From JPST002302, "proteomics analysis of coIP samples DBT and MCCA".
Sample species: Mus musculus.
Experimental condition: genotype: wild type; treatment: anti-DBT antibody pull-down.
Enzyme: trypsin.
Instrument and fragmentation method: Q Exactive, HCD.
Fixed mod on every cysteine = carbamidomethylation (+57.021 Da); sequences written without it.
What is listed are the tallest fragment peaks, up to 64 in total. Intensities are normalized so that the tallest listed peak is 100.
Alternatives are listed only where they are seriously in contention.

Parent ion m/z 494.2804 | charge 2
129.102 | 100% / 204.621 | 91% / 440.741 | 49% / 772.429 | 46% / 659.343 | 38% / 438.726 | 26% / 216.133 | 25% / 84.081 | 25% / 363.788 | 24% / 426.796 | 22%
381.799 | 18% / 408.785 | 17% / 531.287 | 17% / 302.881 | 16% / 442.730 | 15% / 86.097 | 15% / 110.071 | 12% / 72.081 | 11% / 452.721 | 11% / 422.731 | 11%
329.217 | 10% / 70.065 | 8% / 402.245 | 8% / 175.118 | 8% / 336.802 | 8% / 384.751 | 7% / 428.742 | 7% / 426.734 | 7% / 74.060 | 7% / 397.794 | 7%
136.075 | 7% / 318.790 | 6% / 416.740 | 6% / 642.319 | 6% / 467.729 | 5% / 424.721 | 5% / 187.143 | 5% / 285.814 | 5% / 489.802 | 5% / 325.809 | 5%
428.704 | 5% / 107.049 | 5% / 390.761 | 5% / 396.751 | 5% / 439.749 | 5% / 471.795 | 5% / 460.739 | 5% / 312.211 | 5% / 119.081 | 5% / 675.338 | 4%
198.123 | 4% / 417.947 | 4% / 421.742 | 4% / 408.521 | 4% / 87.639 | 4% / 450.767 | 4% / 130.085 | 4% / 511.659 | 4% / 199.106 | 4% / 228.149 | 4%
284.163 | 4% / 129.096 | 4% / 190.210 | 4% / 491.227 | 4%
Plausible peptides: {"SKLQELNR": "90%"}
Elemental formula: C41H74N14O14
Theoretical neutral mass: 986.5509 Da
Intensity explained: 25%
Observed mass: 986.546 Da
Order not fixed by the main ion series: L6-N7
Assigned peaks:
* 772.429 = y6
* 659.343 = y5
* 216.133 = b2
* 84.081 = K-NH3 immonium
* 531.287 = y4
* 86.097 = L/I immonium
* 329.217 = b3
* 402.245 = y3
* 175.118 = y1
* 642.319 = y5-NH3
* 198.123 = b2-H2O
* 450.767 = y7++
* 199.106 = b2-NH3